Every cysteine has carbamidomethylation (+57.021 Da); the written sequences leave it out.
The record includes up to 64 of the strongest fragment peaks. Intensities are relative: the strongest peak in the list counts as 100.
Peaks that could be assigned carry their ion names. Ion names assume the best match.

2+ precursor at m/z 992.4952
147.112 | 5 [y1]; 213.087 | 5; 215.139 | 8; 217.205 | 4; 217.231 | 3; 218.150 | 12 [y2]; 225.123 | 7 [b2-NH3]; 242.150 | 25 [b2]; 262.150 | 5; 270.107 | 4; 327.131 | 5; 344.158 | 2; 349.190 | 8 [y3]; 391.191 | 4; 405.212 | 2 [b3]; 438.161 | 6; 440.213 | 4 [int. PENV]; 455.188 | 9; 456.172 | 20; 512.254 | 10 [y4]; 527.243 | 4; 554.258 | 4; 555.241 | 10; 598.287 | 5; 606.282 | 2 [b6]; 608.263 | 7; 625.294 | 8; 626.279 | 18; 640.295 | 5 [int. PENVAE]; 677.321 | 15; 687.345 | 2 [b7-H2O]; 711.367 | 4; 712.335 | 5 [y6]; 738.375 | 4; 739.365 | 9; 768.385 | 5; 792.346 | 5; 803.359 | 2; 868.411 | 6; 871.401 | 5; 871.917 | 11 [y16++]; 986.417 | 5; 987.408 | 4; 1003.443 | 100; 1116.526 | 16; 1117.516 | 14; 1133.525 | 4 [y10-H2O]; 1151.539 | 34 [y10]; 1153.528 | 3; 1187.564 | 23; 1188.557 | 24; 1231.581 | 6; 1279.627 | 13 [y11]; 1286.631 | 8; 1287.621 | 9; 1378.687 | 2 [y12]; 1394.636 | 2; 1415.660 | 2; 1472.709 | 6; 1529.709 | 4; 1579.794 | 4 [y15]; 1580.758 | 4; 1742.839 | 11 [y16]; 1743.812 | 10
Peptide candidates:
#1 IQYGGSVKPENVAEYMAK (99%)
Mods: none; Share of listed intensity explained: 28%; Cleavages seen: 10 of 17; Species: Streptococcus mutans; Residues whose order the peaks leave open: I1-Q2, G4-S6, P9-V12, A13-E14

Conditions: Sample organism: Streptococcus mutans serotype C. Sample details: material: cytoplasmic membrane; medium: Terleckyj defined medium; genotype: srtA deletion. Enzyme used for proteolysis: trypsin. Acquired on Q Exactive HF.